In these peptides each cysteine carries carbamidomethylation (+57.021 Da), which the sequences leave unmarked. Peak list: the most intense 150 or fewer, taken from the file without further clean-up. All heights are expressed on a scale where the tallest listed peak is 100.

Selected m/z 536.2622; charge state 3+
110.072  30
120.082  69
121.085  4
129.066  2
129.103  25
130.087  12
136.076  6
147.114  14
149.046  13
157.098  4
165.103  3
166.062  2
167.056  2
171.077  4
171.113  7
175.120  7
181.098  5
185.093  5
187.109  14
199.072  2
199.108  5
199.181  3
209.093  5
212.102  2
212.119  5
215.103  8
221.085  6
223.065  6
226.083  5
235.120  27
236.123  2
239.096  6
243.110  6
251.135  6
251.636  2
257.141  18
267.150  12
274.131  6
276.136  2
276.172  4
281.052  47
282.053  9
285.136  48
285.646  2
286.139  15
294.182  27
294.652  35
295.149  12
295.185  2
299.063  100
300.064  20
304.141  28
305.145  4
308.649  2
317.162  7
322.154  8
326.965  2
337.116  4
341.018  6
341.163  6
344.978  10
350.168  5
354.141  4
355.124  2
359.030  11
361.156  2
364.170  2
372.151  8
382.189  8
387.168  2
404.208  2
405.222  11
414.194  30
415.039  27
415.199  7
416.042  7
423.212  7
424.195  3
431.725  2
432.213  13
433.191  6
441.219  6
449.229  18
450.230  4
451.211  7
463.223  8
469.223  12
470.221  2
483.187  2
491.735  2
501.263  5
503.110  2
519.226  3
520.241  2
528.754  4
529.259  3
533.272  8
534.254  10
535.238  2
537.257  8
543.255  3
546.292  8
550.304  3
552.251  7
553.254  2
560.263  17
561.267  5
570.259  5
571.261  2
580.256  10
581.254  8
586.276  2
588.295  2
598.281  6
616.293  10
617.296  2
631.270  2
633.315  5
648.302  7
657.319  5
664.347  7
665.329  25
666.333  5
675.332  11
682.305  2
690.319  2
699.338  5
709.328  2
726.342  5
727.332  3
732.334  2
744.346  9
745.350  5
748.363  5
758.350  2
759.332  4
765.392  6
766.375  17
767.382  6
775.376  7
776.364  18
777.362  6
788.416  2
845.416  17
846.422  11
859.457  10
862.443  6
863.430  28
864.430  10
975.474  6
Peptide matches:
1) SPHFFQPTNQQ(+0.98)FK, probability 45%
2) SPHFFQPTN(+0.98)QQFK, probability 35%
3) SPHFFQPTNQ(+0.98)QFK, probability 15%
Positional isomers that this scan does not fully resolve.
Matched peaks for the first candidate:
120.082 imm. F
110.072 imm. H
304.141 b3-H2O+
863.430 y7+
294.182 y2+
129.103 y1-H2O+
665.329 y5+
766.375 y6+
845.416 y7-H2O+
560.263 int. HFFQ
147.114 y1+
432.213 y7++
469.223 b4+
130.087 y1-NH3+
846.422 y7-H2O+ iso1
864.430 y7+ iso1
616.293 b5+
534.254 y4-NH3+
744.346 b6+
372.151 int. NQQ(+0.98)
533.272 y4-H2O+
382.189 int. PHF
463.223 b8-NH3++
322.154 b3+
451.211 b4-H2O+
648.302 y5-NH3+
423.212 y7-H2O++
767.382 y6+ iso1
598.281 b5-H2O+
748.363 y6-H2O+
726.342 b6-H2O+
570.259 int. PTNQQ(+0.98)
185.093 b2+
666.333 y5+ iso1
212.119 y3++
561.267 int. HFFQ iso1
745.350 b6+ iso1
657.319 int. PHFFQ
157.098 a2+
528.754 b9++
305.145 b3-H2O+ iso1
276.172 y2-H2O+
121.085 imm. F iso1
529.259 int. PHFF
519.226 int. NQQ(+0.98)F
727.332 b6-NH3+
308.649 b5++
364.170 b6-NH3++
520.241 b9-NH3++
571.261 int. PTNQQ(+0.98) iso1
295.185 y2+ iso1
588.295 a5+
617.296 b5+ iso1

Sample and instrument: Taxonomy: Homo sapiens. Protein digestion was performed with trypsin. Ions fragmented via HCD.